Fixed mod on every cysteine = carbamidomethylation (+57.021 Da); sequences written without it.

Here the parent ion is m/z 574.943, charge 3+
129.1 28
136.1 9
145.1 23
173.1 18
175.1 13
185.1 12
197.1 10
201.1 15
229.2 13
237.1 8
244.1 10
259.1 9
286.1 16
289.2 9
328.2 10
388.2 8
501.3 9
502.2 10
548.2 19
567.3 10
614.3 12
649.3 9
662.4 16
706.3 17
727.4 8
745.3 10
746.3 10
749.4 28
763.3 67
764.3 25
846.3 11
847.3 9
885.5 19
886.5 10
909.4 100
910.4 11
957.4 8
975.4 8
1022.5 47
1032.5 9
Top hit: TAIVEVAEM[Oxidation]GGTCVNR
Confidence in the match: secure
Formula: C69H119N21O26S2; Calculated mass: 1721.8077 Da; Protein match: Dihydrolipoyl dehydrogenase (Tery_3171, Q10ZM5); Location: 32-47; Residues whose order the peaks leave open: T1-A2, V4-M9
Peak identities: 175.1 y1; 289.2 y2; 388.2 y3; 548.2 y4; 649.3 y5; 706.3 y6; 763.3 y7; 173.1 b2; 286.1 b3; 745.3 y7-H2O; 746.3 y7-NH3; 145.1 a2 or y2++; 764.3 y7 iso1

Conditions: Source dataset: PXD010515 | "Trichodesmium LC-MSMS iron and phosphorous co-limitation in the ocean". The sample material stems from Trichodesmium erythraeum IMS101. The sample: strain: IMS101. Proteolytic enzyme: trypsin. Acquisition was done on Orbitrap Fusion. Fragment masses are of low resolution, good to about 0.5 m/z.